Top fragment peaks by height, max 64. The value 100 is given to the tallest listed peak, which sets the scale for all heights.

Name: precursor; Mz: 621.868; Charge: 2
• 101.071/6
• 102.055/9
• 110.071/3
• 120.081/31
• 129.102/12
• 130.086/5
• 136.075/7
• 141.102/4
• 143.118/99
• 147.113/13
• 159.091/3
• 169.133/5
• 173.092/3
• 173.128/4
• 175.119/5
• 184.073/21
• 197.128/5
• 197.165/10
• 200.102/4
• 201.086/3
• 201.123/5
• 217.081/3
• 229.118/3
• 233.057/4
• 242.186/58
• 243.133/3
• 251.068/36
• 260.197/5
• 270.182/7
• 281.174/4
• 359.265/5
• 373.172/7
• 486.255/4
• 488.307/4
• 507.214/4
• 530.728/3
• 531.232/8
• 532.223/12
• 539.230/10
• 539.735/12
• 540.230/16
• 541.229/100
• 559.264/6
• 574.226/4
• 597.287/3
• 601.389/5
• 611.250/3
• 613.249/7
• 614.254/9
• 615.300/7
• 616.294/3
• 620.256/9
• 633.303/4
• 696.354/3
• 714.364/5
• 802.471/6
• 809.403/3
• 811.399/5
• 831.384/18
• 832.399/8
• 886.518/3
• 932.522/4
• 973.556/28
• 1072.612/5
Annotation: y1 (147.113), y2 (260.197), y3 (359.265), y4 (488.307), y5 (601.389), y8 (886.518), y9 (973.556), b2 (270.182), y1-H2O (129.102), y1-NH3 (130.086), a1 (143.118), a2 (242.186), int SGLD (373.172), E immonium (102.055)
Sequence: [+57.0215]-LVSGLDIEVLK
Probability: 75%
Lower-ranked matches: -

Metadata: Sample origin: Chlorella vulgaris. Experimental condition: material: whole cells; treatment: spark discharge; extract: pellet; time: directly processed. The peptides result from digestion with trypsin. MS/MS on Q Exactive, fragmentation by HCD.